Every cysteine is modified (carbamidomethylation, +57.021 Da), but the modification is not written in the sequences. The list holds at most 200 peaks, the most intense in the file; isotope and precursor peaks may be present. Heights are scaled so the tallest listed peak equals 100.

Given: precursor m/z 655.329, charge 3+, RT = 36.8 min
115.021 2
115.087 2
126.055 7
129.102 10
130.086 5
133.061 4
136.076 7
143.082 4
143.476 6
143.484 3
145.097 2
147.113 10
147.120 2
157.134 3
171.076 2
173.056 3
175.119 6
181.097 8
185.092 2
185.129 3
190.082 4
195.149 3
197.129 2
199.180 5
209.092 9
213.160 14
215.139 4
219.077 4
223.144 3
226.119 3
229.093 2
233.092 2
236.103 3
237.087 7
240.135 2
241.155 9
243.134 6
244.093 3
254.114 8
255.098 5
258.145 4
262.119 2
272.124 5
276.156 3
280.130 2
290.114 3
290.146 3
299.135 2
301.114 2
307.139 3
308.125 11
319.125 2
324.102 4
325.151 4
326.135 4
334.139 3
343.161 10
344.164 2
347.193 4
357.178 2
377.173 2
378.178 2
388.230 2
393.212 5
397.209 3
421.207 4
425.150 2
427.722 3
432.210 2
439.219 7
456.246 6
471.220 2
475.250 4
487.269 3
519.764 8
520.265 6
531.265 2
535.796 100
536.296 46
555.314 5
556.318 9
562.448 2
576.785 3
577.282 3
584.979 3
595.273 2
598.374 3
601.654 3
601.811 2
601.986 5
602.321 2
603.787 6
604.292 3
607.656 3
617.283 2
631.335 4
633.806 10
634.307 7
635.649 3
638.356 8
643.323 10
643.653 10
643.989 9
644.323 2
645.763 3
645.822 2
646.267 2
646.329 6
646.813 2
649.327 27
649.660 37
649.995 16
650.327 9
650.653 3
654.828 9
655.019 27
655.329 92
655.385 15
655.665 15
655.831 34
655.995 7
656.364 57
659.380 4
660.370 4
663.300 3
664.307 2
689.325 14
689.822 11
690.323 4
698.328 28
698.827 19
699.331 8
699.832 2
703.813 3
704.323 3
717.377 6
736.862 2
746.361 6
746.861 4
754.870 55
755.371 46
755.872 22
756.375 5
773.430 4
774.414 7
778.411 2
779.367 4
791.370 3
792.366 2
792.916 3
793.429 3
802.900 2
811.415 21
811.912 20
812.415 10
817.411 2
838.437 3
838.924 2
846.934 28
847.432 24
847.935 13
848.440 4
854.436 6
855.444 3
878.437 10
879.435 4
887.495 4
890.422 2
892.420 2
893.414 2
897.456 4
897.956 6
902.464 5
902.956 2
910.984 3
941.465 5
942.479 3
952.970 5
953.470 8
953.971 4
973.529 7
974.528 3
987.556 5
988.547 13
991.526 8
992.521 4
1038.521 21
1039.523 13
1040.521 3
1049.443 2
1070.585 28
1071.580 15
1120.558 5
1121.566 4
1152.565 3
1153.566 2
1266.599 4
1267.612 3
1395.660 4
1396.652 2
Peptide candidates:
* [+42.0106]-QTAIIENNPSHLEQAEK | 80%
Peak annotations:
129.102 → y1-18
130.086 → y1-17
143.082 → a1
147.113 → y1
157.134 → AI-28 internal
171.076 → b1
185.092 → PS internal
185.129 → AI internal
215.139 → IE-28 internal
229.093 → NN internal
243.134 → IE internal
244.093 → EN internal
254.114 → b2-18
255.098 → b2-17
258.145 → y2-18
272.124 → b2
276.156 → y2
299.135 → NPS internal
325.151 → b3-18
326.135 → b3-17
343.161 → b3
344.164 → b3 isotope
347.193 → y3
357.178 → IEN internal
427.722 → y7^2
439.219 → b4-17
456.246 → b4
471.220 → IENN internal
475.250 → y4
519.764 → y9^2
520.265 → y9^2 isotope
576.785 → y10^2
577.282 → y10^2 isotope
633.806 → y11^2
634.307 → y11^2 isotope
649.327 → p-18^3
649.660 → p-17^3
649.995 → p-17^3 isotope
650.327 → p-17^3 2nd isotope
655.329 → p^3
655.665 → p^3 isotope
655.995 → p^3 2nd isotope
689.325 → y12-18^2
689.822 → y12-18^2 isotope
690.323 → y12-18^2 2nd isotope
698.328 → y12^2
698.827 → y12^2 isotope
699.331 → y12^2 2nd isotope
699.832 → y12^2 3rd isotope
717.377 → y6
746.361 → y13-17^2
746.861 → y13-17^2 isotope
754.870 → y13^2
755.371 → y13^2 isotope
755.872 → y13^2 2nd isotope
756.375 → y13^2 3rd isotope
802.900 → y14-17^2
811.415 → y14^2
811.912 → y14^2 isotope
812.415 → y14^2 2nd isotope
846.934 → y15^2
847.432 → y15^2 isotope
847.935 → y15^2 2nd isotope
848.440 → y15^2 3rd isotope
854.436 → y7
855.444 → y7 isotope
897.456 → y16^2
897.956 → y16^2 isotope
941.465 → y8
1038.521 → y9
1039.523 → y9 isotope
1040.521 → y9 2nd isotope
1152.565 → y10
1153.566 → y10 isotope
1266.599 → y11
1267.612 → y11 isotope
1395.660 → y12
1396.652 → y12 isotope

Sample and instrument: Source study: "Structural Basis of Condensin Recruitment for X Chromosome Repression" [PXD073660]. The sample is from Caenorhabditis elegans. Sample conditions: treatment: BS3 cross-linking; dose: 0.5 mM BS3; extract: in-gel trypsin digest of cross-linked bands. Digestion enzyme: trypsin. Instrument = Orbitrap Ascend.